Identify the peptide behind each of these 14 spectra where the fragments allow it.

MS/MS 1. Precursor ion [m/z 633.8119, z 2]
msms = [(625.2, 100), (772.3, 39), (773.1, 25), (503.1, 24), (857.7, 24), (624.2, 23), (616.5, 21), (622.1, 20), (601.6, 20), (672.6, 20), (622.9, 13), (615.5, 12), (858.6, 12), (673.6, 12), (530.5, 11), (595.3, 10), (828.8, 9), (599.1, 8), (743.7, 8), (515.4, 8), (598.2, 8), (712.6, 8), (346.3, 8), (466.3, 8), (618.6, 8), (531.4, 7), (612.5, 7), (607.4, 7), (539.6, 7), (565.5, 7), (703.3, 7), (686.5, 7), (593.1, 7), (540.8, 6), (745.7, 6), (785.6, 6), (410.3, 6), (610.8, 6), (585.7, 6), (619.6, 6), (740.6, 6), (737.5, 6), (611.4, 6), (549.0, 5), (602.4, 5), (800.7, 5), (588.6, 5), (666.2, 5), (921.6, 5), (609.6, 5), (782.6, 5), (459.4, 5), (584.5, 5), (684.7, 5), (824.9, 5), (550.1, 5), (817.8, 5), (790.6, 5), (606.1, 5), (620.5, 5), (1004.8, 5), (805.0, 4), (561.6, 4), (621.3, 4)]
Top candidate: FDM(+15.99)GGAAAALGAAK - 0.99
Chemical formula: C54H87N15O18S | Observed mass: 1265.609 Da | Order not fixed by the main ion series: F1-D2, G11-K14
Assigned peaks: y4 346.3, y5 459.4, y6 530.5, y7 601.6, y8 672.6, y9 743.7, y10 800.7, y11 857.7, y12 1004.8, y12++ 503.1, b3 410.3, b6 595.3, b8 737.5, b10 921.6, y7-NH3 584.5, b9-H2O 790.6, precursor-H2O++ 625.2, y11 M+1 858.6

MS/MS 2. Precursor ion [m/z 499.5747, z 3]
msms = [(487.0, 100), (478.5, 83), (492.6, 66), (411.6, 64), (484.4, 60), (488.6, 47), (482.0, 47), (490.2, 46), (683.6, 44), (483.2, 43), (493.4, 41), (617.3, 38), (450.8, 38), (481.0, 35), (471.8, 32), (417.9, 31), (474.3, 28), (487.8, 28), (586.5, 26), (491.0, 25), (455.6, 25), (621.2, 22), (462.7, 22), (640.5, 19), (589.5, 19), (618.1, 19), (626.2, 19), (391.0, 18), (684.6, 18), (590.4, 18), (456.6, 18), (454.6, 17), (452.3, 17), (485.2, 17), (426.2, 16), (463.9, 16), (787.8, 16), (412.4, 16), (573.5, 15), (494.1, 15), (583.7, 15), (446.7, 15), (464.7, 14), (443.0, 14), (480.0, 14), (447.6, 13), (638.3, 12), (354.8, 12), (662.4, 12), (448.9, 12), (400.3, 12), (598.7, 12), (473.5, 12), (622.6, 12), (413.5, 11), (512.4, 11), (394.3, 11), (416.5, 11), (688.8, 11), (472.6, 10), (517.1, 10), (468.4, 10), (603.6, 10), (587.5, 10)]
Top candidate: MDQM(+15.99)HQHVVISR - 0.85; or M(+15.99)DQMHQHVVISR - 0.05
The site of the modification is ambiguous.
Chemical formula: C61H101N21O19S2 | Organism: Selaginella moellendorffii | Observed mass: 1495.702 Da | Order not fixed by the main ion series: Q3-M4, H5-Q6, V9-R12
Assigned peaks for the first candidate: y4 474.3, y5 573.5, y8++ 488.6, y10+++ 417.9, y11++ 683.6, b6++ 394.3, b7++ 462.7, b8++ 512.4

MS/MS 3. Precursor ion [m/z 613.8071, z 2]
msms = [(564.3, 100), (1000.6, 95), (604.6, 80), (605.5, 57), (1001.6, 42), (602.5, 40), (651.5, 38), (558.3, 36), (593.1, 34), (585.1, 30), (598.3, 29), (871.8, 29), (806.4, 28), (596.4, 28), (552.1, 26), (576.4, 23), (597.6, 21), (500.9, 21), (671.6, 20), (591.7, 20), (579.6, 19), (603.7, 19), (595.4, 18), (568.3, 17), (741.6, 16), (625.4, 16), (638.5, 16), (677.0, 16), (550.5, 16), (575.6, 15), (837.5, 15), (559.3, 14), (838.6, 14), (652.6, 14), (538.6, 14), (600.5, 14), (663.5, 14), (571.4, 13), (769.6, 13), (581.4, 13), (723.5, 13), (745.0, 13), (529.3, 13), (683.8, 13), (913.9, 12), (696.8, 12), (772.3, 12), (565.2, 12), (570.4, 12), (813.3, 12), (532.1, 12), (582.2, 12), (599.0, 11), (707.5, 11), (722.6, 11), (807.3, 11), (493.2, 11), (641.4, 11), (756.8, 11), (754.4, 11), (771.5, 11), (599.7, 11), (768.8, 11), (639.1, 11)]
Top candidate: LIYDASPEYR - 0.99
Chemical formula: C56H83N13O18 | Observed mass: 1225.600 Da | Order not fixed by the main ion series: P7-R10
Assigned peaks: y4 564.3, y5 651.5, y6 722.6, y7 837.5, y8 1000.6, b5 576.4, b6 663.5, precursor-H2O++ 604.6, y4 M+1 565.2, y5 M+1 652.6, y8 M+1 1001.6

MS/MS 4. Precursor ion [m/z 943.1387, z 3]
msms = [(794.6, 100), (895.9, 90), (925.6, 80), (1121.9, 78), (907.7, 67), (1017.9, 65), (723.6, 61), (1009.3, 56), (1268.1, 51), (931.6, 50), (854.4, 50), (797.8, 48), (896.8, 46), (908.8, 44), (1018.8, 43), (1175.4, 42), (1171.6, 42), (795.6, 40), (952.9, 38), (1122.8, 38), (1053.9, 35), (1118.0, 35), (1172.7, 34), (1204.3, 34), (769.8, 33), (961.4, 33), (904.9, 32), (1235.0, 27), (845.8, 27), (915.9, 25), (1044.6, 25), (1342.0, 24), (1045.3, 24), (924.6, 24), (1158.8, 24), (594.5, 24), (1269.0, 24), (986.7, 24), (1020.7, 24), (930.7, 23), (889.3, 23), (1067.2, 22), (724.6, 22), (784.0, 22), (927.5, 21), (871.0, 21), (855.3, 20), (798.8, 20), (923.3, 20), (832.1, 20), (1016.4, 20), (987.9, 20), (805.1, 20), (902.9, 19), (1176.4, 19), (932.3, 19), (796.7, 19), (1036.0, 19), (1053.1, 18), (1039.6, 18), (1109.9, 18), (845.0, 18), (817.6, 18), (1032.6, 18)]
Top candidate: VFGDSNLHTITM(+15.99)NFLTILAEDGQFK - 0.90
Chemical formula: C127H195N31O40S | Observed mass: 2826.394 Da | Order not fixed by the main ion series: V1-F14, G22-K25
Assigned peaks: y5 594.5, y6 723.6, y7 794.6, y8 907.7, y9 1020.7, y10 1121.9, y11 1235.0, b14++ 797.8, b15++ 854.4, b16++ 904.9, b17++ 961.4, b18++ 1017.9, b20++ 1118.0, b21++ 1175.4, y6 M+1 724.6, y7 M+1 795.6, y8 M+1 908.8, y10 M+1 1122.8

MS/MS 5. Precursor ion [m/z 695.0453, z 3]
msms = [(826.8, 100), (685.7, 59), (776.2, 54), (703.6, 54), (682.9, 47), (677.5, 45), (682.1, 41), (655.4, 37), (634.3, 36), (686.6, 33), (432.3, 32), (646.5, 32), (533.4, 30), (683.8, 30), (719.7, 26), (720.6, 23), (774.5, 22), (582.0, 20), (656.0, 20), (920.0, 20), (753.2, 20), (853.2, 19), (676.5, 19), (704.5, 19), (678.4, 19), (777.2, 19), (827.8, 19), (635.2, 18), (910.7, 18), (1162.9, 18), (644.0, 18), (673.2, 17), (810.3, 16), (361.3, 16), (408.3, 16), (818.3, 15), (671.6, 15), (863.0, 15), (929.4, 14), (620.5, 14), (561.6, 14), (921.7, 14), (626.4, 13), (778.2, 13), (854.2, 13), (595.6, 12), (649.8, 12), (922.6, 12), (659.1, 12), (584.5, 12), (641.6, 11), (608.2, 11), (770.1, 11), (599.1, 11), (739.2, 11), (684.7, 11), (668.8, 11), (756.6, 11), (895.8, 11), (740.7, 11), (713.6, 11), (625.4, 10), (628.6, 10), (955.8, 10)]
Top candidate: ILSLDEHVALAFAGLTADAR - 0.90
Chemical formula: C93H151N25O29 | Organism: Selaginella moellendorffii | Observed mass: 2082.114 Da | Order not fixed by the main ion series: S3-E6, H7-A11, D18-R20
Assigned peaks: y3 361.3, y4 432.3, y5 533.4, y6 646.5, y7 703.6, y8 774.5, y9 921.7, y18++ 929.4, b6 671.6, b11++ 582.0, b12++ 655.4, b14++ 719.7, b15++ 776.2, b16++ 826.8, b13-H2O++ 682.1, y7 M+1 704.5

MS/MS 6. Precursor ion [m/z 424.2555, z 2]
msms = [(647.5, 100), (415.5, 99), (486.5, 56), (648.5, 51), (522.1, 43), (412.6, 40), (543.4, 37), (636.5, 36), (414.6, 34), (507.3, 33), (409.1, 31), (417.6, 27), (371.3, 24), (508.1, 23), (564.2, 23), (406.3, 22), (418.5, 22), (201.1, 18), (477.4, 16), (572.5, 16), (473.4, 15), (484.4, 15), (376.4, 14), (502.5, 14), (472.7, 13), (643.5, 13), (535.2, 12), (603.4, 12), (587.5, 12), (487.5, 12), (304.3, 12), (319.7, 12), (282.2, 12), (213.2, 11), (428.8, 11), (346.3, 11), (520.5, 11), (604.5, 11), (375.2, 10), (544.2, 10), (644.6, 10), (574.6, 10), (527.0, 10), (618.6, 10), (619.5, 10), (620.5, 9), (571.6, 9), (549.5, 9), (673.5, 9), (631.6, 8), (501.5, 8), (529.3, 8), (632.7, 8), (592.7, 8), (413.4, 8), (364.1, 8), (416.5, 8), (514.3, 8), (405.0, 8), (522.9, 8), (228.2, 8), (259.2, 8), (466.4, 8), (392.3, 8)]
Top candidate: VTYIPVR - 0.98
Chemical formula: C40H66N10O10 | Organism: Selaginella moellendorffii | Observed mass: 846.496 Da | Order not fixed by the main ion series: V1-T2, P5-V6
Assigned peaks: y3 371.3, y4 484.4, y5 647.5, b2 201.1, b4 477.4, b6 673.5, y4-H2O 466.4, b3-H2O 346.3, precursor-H2O++ 415.5, y5 M+1 648.5

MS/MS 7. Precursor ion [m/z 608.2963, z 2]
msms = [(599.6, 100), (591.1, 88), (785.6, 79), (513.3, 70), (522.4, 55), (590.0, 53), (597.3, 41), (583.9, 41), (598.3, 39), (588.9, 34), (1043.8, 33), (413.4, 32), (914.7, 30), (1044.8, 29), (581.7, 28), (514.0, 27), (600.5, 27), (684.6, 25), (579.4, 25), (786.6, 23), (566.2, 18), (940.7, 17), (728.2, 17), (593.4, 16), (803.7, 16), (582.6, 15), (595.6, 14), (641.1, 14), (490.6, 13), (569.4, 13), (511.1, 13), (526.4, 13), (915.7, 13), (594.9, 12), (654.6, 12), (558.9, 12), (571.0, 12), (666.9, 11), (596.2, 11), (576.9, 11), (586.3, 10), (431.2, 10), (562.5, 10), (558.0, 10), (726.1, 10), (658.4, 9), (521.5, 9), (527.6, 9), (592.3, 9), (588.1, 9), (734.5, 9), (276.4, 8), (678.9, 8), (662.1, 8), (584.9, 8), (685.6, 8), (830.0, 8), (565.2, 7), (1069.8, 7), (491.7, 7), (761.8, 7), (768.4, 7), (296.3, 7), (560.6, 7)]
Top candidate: TAEETSAIHEK - 0.99
Chemical formula: C50H82N14O21 | Organism: Selaginella moellendorffii | Observed mass: 1214.578 Da | Order not fixed by the main ion series: none
Assigned peaks: y2 276.4, y3 413.4, y4 526.4, y5 597.3, y6 684.6, y7 785.6, y8 914.7, y9 1043.8, y9++ 522.4, y10++ 558.0, b4 431.2, b8 803.7, b9 940.7, b10 1069.8, y7-NH3 768.4, precursor-H2O++ 599.6, y6 M+1 685.6, y7 M+1 786.6, y8 M+1 915.7

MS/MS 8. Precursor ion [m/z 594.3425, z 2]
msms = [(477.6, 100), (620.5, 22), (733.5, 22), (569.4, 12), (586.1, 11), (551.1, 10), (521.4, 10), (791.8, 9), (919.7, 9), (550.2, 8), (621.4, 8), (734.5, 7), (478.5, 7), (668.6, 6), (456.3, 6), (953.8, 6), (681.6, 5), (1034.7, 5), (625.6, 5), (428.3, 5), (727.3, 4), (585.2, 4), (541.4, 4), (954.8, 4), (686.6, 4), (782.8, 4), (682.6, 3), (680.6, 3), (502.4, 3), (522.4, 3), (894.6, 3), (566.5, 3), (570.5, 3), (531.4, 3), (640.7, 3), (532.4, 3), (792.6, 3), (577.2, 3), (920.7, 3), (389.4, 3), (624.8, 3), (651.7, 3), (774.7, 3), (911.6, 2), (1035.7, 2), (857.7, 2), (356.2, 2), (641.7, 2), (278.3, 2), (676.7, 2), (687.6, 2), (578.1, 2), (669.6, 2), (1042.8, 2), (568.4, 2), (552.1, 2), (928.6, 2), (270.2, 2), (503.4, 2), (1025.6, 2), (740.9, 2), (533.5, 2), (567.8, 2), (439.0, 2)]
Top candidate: YAPGIEIIGVR - 0.90
Chemical formula: C55H90N14O15 | Observed mass: 1186.670 Da | Order not fixed by the main ion series: Y1-A2, P3-I5, E6-R11
Assigned peaks: y9++ 477.6, b5 502.4

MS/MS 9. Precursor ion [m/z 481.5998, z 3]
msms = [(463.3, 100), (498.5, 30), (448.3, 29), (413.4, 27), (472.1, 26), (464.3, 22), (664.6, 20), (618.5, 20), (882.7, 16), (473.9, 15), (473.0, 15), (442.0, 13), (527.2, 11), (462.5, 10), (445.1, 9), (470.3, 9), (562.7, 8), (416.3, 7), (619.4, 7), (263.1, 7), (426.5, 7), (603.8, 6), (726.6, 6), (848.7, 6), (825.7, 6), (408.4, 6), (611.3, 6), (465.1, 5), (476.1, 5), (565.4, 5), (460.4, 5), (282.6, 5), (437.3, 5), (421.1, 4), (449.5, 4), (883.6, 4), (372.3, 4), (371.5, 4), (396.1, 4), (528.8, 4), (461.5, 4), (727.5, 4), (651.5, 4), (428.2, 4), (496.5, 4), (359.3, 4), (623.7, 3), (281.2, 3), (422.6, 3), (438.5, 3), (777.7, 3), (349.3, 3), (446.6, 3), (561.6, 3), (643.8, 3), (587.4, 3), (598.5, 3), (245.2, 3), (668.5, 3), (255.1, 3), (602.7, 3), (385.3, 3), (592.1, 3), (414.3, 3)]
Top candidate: VGEVVEIVGLGDTR - 0.90
Chemical formula: C62H107N17O22 | Observed mass: 1441.778 Da | Order not fixed by the main ion series: V1-V4, V5-I7, D12-R14
Assigned peaks: y4 448.3, y6 618.5, y7++ 359.3, b4 385.3, b7 726.6, b8 825.7, b8++ 413.4, b9 882.7, b9++ 442.0, b10++ 498.5, b11++ 527.2, y6 M+1 619.4, b7 M+1 727.5, b9 M+1 883.6

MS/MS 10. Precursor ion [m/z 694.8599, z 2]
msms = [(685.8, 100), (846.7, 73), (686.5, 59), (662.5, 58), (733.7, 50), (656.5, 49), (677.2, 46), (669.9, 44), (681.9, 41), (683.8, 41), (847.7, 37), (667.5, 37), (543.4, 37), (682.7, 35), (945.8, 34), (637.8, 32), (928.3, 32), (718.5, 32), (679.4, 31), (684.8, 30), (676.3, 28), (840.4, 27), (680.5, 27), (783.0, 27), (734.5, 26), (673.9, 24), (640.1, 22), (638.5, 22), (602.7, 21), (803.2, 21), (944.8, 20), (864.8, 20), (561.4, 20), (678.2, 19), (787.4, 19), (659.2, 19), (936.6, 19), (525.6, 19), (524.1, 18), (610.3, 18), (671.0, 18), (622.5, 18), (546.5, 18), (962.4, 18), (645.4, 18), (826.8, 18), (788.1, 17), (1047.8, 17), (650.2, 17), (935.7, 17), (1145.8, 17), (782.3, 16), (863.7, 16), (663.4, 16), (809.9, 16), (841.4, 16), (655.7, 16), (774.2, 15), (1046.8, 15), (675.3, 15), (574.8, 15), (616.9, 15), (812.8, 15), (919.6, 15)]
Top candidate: EGDAAVLATM(+15.99)LGPK - 0.90
Chemical formula: C59H101N15O21S | Organism: Selaginella moellendorffii | Observed mass: 1387.705 Da | Order not fixed by the main ion series: E1-A5, M10-K14
Assigned peaks: y5 561.4, y6 662.5, y7 733.7, y8 846.7, y9 945.8, b6 543.4, b7 656.5, b7-H2O 638.5, precursor-H2O++ 685.8, y6 M+1 663.4, y7 M+1 734.5, y8 M+1 847.7

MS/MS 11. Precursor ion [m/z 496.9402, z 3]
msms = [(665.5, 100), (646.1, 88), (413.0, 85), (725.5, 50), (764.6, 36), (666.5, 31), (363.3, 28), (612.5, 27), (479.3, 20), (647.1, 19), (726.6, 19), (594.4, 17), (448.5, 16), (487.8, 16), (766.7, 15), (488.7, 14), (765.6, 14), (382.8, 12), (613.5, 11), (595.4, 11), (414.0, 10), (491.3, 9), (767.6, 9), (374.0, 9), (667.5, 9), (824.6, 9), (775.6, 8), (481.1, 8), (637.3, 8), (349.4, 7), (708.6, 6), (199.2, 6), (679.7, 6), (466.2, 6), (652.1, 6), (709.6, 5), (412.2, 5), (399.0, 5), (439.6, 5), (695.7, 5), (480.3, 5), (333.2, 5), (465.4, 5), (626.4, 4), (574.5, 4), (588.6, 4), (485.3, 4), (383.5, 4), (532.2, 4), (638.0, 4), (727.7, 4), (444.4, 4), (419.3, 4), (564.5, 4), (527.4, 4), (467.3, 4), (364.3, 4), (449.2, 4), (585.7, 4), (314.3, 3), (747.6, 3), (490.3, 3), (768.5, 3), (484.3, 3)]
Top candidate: AILQAQAAGAPNAHR - 0.50
Observed mass: 1487.799 Da
Assigned peaks: y5 594.4, y6 665.5, b9 824.6, b9++ 413.0, b10++ 448.5, b5-H2O or y4-H2O 479.3, b11-H2O++ or y10-H2O++ 487.8, precursor-H2O+++ 491.3, y6 M+1 666.5

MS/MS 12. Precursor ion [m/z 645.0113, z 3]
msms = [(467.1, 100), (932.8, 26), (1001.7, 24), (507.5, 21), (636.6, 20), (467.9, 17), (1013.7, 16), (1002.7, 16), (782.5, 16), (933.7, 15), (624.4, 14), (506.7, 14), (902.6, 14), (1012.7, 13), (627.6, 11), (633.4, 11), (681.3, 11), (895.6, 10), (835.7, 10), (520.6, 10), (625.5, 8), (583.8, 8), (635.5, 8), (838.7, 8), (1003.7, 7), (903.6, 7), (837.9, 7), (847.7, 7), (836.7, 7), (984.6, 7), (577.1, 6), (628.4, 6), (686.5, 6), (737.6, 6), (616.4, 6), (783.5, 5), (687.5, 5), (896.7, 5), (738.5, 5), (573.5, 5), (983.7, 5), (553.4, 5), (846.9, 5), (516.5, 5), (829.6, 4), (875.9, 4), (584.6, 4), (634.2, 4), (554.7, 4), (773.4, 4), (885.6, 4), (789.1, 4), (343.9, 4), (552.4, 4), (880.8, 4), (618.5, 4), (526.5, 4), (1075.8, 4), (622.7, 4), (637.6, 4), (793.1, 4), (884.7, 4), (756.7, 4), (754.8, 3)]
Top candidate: SPM(+15.99)QLISEVPPIVVHDR - 0.99
Chemical formula: C85H141N23O26S | Organism: Selaginella moellendorffii | Observed mass: 1932.012 Da | Order not fixed by the main ion series: S1-P2, M3-Q4, S7-E8, P11-I12, V14-R17
Assigned peaks: y4 526.5, y5 625.5, y7 835.7, y8 932.8, y8++ 467.1, y9++ 516.5, y11++ 624.4, y12++ 681.3, y13++ 737.6, y15+++ 583.8, b5 573.5, b6 686.5, b8 902.6, b9 1001.7, y9-H2O 1013.7, y9-H2O++ 507.5, y7 M+1 836.7, b8 M+1 903.6, y8 M+1 933.7, b9 M+1 1002.7

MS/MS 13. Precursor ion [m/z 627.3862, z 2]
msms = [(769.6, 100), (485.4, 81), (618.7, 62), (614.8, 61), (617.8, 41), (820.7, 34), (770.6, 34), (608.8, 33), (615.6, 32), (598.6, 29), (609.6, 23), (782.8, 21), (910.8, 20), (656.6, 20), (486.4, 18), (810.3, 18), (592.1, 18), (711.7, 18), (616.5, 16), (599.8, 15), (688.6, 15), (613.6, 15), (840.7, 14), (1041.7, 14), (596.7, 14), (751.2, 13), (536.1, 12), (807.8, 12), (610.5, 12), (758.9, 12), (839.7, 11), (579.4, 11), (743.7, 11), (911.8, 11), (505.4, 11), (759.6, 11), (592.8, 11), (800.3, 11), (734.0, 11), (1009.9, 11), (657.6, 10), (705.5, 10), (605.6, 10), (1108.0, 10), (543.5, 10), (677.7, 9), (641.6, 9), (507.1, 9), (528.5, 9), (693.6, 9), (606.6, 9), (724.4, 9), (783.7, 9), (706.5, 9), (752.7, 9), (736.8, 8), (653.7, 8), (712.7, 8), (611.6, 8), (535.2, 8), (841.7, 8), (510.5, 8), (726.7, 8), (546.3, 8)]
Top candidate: MLVQALLPLQK - 0.99
Chemical formula: C58H104N14O14S | Organism: Selaginella moellendorffii | Observed mass: 1252.758 Da | Order not fixed by the main ion series: M1-L2, P8-K11
Assigned peaks: y4 485.4, y5 598.6, y6 711.7, y7 782.8, y8 910.8, y9 1009.9, b5 543.5, b6 656.6, b7 769.6, precursor-H2O++ 618.7, y4 M+1 486.4, b6 M+1 657.6, y6 M+1 712.7, b7 M+1 770.6, y7 M+1 783.7, y8 M+1 911.8

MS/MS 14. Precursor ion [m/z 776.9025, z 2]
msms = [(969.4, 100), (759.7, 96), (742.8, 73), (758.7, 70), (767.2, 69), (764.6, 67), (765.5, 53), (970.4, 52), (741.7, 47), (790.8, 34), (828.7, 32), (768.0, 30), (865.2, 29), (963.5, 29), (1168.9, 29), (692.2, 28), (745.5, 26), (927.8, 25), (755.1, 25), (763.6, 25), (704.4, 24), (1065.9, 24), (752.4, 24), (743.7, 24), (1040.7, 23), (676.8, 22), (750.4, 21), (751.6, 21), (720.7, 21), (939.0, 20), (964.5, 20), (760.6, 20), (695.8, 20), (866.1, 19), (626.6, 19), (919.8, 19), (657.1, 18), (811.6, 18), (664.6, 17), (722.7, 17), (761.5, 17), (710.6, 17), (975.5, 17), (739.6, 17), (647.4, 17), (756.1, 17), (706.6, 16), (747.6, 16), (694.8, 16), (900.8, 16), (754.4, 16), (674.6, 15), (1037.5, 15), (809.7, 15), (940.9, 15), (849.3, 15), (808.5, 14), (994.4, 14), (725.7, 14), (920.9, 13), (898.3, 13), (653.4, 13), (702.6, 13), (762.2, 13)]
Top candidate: SALIQLVEEYMEK - 0.45
Observed mass: 1551.790 Da
Assigned peaks: y6 828.7, y7 927.8, y8 1040.7, y9 1168.9, b6 626.6, b7 725.7

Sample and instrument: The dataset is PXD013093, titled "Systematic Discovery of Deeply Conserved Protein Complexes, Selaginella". Source organism: Selaginella moellendorffii. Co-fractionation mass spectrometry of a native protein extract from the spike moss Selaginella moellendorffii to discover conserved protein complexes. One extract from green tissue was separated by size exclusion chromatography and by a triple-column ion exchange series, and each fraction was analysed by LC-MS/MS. The peptides result from digestion with trypsin. Instrument = Orbitrap Fusion Lumos. The fragment scans are low resolution (about ±0.5 m/z).